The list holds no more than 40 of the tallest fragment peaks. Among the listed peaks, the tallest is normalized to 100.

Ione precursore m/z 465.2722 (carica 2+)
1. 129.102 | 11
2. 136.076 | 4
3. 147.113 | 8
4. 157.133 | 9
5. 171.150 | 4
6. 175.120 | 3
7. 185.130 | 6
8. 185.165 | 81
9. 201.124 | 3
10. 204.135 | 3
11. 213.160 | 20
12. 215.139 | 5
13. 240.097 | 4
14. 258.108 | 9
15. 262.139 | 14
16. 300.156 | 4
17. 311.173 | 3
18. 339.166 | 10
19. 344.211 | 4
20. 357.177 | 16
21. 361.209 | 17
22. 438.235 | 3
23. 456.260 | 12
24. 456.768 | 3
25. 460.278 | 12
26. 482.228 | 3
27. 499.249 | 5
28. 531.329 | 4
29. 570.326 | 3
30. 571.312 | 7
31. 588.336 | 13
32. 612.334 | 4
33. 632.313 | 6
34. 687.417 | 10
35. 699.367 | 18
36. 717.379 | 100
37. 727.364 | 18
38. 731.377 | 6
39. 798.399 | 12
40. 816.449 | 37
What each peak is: y1-H2O (129.102) | y1 (147.113) | a2 (185.165) | b2 (213.160) | int. EQ-H2O (240.097) | int. EQ (258.108) | y2 (262.139) | int. VEQ-H2O (339.166) | int. VEQ (357.177) | y3 (361.209) | precursor-H2O 2+ (456.260) | y4 (460.278) | y5-H2O (570.326) | y5-NH3 (571.312) | y5 (588.336) | y6-H2O (699.367) | y6 (717.379) | y7 (816.449)
Possible sequences: {"LVEQVVDK": "99%"}
Mods: none | Error: +7.4 ppm | Matched intensity: 76% | Backbone bonds with an ion: 7 of 7 | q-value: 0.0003 | Neutral mass: 928.530 Da

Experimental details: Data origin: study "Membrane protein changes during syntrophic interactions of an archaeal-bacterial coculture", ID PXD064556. Organisms in this study: Nitratidesulfovibrio vulgaris str. Hildenborough and Methanococcus maripaludis S2. Recorded for this sample: treatment: monoculture; material: whole cells; medium: CCMA medium, anaerobic, 37 °C; time: stationary phase. Digestion: trypsin. Instrument: Orbitrap Exploris 480 (fragmentation by HCD).